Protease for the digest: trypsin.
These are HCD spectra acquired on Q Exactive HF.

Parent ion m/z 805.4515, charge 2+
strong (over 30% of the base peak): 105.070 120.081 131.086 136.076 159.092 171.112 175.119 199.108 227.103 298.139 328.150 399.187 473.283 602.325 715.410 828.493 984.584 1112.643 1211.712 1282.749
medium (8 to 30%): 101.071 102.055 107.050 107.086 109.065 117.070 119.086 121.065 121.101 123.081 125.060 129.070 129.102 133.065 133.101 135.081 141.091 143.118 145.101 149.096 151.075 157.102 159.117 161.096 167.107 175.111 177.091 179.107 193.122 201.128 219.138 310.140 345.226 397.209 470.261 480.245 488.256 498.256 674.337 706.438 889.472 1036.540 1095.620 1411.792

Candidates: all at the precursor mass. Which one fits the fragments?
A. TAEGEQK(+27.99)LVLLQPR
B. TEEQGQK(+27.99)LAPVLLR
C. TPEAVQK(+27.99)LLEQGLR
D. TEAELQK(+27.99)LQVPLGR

Answer: C, TPEAVQK(+27.99)LLEQGLR. Matched b and y ions by option: 1 for A, 1 for B, 15 for C and 2 for D.

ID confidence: probable, 90%
Matched peaks: y9+ 1112.643 | y8+ 984.584 | b4+ 399.187 | y7+ 828.493 | y10+ 1211.712 | b2+ 199.108 | y6+ 715.410 | b3+ 328.150 | y1+ 175.119 | y11+ 1282.749 | int. PEA 298.139 | a2+ 171.112 | y5+ 602.325 | y4+ 473.283 | int. PE 227.103 | b5+ 498.256 | y9-NH3+ 1095.620 | imm E 102.055 | a5+ 470.261 | y12+ 1411.792 | b3-H2O+ 310.140 | int. PEAV 397.209 | y3+ 345.226 | b5-H2O+ 480.245 | imm Q 101.071